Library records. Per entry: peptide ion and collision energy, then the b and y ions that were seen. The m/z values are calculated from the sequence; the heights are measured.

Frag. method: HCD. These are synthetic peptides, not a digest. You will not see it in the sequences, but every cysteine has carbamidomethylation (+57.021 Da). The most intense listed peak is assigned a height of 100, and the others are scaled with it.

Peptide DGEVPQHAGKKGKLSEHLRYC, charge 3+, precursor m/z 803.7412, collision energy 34
173.056 23 b2
179.048 18 y1
302.098 100 b3
342.112 2 y2
374.682 2 y5^2
401.167 5 b4
482.719 2 y7^2
498.219 7 b5
603.308 2 y9^2
611.297 11 y4
631.819 6 y10^2
666.855 3 b13^2
695.867 7 y11^2
748.356 18 y5
759.914 3 y12^2
788.425 14 y13^2
823.943 23 y14^2
877.398 8 y6
892.473 45 y15^2
956.502 5 y16^2
964.431 25 y7
1005.029 81 y17^2
1019.490 2 b10
1054.563 3 y18^2
1077.515 16 y8
1204.607 2 b12
1205.609 4 y9
1262.631 17 y10
1390.726 7 y11
1575.842 7 y13
1646.880 4 y14

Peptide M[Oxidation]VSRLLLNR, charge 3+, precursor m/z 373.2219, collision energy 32
175.119 29 y1
245.626 3 b4^2
247.111 1 b2
289.162 25 y2
392.761 6 y6^2
402.246 57 y3
436.277 100 y7^2
485.811 37 y8^2
490.244 4 b4
515.330 24 y4
603.328 2 b5
628.414 20 y5

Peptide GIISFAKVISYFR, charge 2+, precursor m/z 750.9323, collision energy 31
171.113 25 b2
175.119 46 y1
284.197 30 b3
322.187 9 y2
371.229 24 b4
485.251 13 y3
518.297 9 b5
565.821 14 y9^2
572.283 42 y4
589.334 14 b6
609.338 66 y10^2
665.880 72 y11^2
685.367 72 y5
722.422 11 y12^2
784.435 84 y6
816.498 19 b8
912.530 65 y7
983.567 97 y8
1130.636 51 y9
1217.668 100 y10
1330.752 21 y11

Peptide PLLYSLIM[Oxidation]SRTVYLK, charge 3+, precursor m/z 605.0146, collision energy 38
147.113 43 y1
211.144 100 b2
260.197 25 y2
324.228 21 b3
390.242 3 y6^2
423.260 12 y3
487.292 2 b4
507.276 1 y8^2
522.329 2 y4
563.818 3 y9^2
574.324 2 b5
620.360 3 y10^2
623.376 3 y5
646.358 2 b11^2
663.876 9 y11^2
745.408 8 y12^2
779.477 2 y6
801.950 5 y13^2
858.492 2 y14^2
866.509 9 y7
1013.545 10 y8
1126.629 7 y9
1239.713 2 y10
1326.745 6 y11
1489.808 1 y12